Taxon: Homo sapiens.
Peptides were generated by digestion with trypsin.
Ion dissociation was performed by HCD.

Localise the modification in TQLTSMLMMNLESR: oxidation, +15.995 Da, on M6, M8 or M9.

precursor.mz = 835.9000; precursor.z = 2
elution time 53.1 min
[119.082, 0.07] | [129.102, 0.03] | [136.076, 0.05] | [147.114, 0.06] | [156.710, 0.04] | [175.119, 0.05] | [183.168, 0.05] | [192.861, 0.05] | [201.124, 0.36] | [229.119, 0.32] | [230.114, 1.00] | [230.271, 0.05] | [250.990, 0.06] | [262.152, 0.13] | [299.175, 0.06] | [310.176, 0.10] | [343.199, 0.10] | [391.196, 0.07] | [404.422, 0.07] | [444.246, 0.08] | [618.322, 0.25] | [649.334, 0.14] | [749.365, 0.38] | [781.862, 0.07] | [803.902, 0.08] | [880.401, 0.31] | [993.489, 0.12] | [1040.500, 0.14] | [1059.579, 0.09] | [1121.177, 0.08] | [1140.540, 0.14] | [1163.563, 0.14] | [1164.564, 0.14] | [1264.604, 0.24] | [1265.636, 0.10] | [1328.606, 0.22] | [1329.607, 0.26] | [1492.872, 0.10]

Position of the modification: M6. Written out: TQLTSM(+15.99)LMMNLESR. When tested against y7 at 880.401 and y8 at 993.489, the placement at M6 holds and the placement at M8 does not. Looking at y6 at 749.365, y7 at 880.401 and y8 at 993.489, the match is with M6, not with M9.

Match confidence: 0.99
Peak annotations: 175.12 [y1 +R], 262.15 [y2 +S], 391.20 [y3 +E], 618.32 [y5 +NL], 749.37 [y6 +M], 880.40 [y7 +M], 993.49 [y8 +L], 1328.61 [y11 +TSM(+15.99)], 230.11 [b2 +TQ], 343.20 [b3 +L], 444.25 [b4 +T], 1163.56 [y10-CH4SO], 1264.60 [y11-CH4SO], 803.90 [parent-CH4SO++], 1164.56 [y10-CH4SO iso1], 1329.61 [y11 iso1]